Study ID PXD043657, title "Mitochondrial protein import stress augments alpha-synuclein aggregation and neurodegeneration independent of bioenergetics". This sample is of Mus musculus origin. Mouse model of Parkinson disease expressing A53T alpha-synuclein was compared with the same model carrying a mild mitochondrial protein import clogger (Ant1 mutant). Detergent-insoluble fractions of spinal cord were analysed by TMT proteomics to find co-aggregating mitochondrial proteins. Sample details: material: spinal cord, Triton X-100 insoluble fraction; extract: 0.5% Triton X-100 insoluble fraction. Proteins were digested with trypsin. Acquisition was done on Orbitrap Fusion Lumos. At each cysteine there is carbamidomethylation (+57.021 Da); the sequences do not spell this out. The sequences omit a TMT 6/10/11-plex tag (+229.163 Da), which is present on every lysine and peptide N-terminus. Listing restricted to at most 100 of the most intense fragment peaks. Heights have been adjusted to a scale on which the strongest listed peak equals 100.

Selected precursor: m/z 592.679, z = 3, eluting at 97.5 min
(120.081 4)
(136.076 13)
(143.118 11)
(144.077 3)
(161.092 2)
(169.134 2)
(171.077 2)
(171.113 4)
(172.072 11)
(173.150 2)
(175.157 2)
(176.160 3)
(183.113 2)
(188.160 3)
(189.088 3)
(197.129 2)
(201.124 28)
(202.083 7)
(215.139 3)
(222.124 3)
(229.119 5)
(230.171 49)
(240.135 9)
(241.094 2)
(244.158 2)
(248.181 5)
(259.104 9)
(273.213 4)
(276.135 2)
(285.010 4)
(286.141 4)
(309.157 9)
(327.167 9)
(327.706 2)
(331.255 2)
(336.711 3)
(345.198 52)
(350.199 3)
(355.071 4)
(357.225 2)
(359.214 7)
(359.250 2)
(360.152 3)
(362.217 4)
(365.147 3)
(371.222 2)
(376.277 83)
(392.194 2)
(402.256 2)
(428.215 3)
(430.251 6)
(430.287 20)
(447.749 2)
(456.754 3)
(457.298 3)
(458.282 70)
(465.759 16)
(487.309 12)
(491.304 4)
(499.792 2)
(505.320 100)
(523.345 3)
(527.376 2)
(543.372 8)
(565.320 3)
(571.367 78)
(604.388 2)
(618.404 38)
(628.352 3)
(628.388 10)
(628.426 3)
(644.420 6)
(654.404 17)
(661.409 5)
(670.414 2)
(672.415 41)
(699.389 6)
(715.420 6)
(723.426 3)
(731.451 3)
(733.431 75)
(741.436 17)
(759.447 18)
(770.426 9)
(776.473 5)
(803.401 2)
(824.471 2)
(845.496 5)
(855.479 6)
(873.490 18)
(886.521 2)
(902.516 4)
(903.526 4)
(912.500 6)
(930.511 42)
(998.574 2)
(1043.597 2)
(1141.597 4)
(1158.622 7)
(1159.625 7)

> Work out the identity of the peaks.
m/z 143.118: int GI-CO
m/z 144.077: int NG-CO
m/z 161.092: int TS-CO
m/z 171.077: int TS-H2O
m/z 171.113: int GI
m/z 172.072: int NG
m/z 189.088: int TS
m/z 197.129: int LT-H2O
m/z 201.124: int ID-CO
m/z 202.083: int SN
m/z 215.139: int LT
m/z 229.119: int ID
m/z 230.171: intact tag
m/z 241.094: int SNG-H2O
m/z 244.158: y(2)-H2O^2
m/z 259.104: int SNG
m/z 286.141: int GID
m/z 345.198: b(1)
m/z 359.250: y(1)-NH3
m/z 360.152: int TSNG
m/z 376.277: y(1)
m/z 430.287: a(2)
m/z 458.282: b(2)
m/z 487.309: y(2)-H2O
m/z 505.320: y(2)
m/z 543.372: a(3)
m/z 571.367: b(3)
m/z 618.404: y(3)
m/z 644.420: a(4)
m/z 654.404: b(4)-H2O
m/z 672.415: b(4)
m/z 715.420: y(4)-H2O
m/z 731.451: a(5)
m/z 733.431: y(4)
m/z 741.436: b(5)-H2O
m/z 759.447: b(5)
m/z 845.496: a(6)
m/z 855.479: b(6)-H2O
m/z 873.490: b(6)
m/z 902.516: a(7)
m/z 903.526: a(7) M+1
m/z 912.500: b(7)-H2O
m/z 930.511: b(7)
m/z 1043.597: b(8)
m/z 1141.597: b(9)-NH3
m/z 1158.622: b(9)
m/z 1159.625: b(9) M+1

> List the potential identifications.
DILTSNGIDIEK
Reliability: 0.99